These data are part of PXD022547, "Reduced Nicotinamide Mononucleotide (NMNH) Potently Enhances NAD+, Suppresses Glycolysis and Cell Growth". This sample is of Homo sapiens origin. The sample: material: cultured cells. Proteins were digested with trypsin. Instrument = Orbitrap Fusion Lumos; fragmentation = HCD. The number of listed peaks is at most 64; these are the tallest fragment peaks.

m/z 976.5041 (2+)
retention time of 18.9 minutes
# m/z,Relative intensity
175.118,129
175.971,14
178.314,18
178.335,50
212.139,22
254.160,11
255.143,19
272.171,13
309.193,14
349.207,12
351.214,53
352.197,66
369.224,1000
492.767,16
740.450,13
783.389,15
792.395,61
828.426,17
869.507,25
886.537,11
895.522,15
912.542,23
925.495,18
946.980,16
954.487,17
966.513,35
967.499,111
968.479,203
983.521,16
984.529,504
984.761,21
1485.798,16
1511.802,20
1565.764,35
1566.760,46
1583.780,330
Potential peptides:
- RPK(+229.16)EEDPATGTGDPPR 90%
Formula: C79[13C]4H135N24[15N]O29
Precursor mass error: -1.3 ppm
Matched intensity: 89%
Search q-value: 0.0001
From protein: Ubiquitin carboxyl-terminal hydrolase 5 (USP5, P45974)
Protein positions: 78-93
Protein's organism: Homo sapiens
Residues the ladder does not order: R1-P2, K3-E5, P7-D13
Peak labels:
ion	m/z
y3	369.22
b6	984.53
b13	1583.78
y10	968.48
y1	175.12
p-H2O++	967.50
y3-NH3	352.20
b13++	792.40
y3-H2O	351.21
b13-NH3	1566.76
b13-H2O	1565.76
b6-H2O	966.51
b5	869.51
y2-NH3	255.14
int PK(+229.16)EED	828.43
b13-H2O++	783.39
y2	272.17
b2	254.16